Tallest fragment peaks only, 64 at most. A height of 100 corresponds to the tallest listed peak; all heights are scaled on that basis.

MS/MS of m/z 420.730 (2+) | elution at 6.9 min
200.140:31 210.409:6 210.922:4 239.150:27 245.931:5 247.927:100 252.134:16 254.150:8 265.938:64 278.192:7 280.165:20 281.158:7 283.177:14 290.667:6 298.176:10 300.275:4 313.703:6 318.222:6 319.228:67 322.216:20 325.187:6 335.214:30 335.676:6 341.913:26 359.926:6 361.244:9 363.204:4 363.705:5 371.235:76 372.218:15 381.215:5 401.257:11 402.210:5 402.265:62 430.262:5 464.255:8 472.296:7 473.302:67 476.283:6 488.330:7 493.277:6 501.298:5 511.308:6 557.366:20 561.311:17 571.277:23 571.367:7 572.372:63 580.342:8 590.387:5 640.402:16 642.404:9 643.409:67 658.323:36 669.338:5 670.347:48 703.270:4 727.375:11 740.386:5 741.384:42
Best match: VAVAT(ph)PAK(+4) [99%]
PTMs: phosphorylation on T5 and a SILAC label on K8 | Chemical formula: C34H58[2H]4N9O13P | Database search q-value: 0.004 | Protein match: Nucleolin (NCL, P19338) | Location: 72-79 | Observed mass: 839.445 Da
Peak annotations:
ion	m/z
y3	319.228
y5	571.277
y6	670.347
y6^2	335.676
y7	741.384
y4-98	402.265
y5-98	473.302
y6-98	572.372
y7-98	643.409

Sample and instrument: The sample originates from Homo sapiens. Protease: trypsin. Setup: Q Exactive HF-X, HCD.